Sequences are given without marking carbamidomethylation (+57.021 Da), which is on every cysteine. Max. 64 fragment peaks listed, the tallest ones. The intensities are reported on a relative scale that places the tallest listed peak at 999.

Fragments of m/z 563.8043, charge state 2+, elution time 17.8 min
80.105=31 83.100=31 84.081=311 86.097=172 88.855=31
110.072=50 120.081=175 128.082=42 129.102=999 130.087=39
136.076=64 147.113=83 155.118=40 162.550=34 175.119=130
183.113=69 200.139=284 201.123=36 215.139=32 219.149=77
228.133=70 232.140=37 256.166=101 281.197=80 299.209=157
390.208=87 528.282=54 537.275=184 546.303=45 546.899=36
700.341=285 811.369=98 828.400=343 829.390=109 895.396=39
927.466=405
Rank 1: AKVQYFGTGR
Confidence: 0.99
Modified residues: none
Precursor error: +0.8 ppm
Explained intensity: 58%
Cleavages seen: 8 of 9
Taxon: Pseudoramibacter alactolyticus
Neutral mass: 1125.594 Da
Explained peaks: 927.466 is y8; 828.400 is y7; 84.081 is immonium K-NH3; 700.341 is y6; 200.139 is b2; 537.275 is y5; 120.081 is immonium F; 299.209 is b3; 175.119 is y1; 811.369 is y7-NH3; 390.208 is y4; 281.197 is b3-H2O; 228.133 is internal VQ; 183.113 is b2-NH3; 136.076 is immonium Y; 528.282 is y9++; 232.140 is y2

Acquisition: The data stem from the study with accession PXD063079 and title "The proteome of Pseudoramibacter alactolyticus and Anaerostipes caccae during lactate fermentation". Species listed for the study: Anaerostipes caccae and Pseudoramibacter alactolyticus. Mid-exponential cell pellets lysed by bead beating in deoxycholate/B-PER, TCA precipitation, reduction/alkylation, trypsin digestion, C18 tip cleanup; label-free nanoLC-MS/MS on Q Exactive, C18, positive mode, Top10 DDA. Sample details: material: cells; time: mid-exponential phase. The protease used was trypsin. How were the spectra acquired? On Q Exactive, using HCD.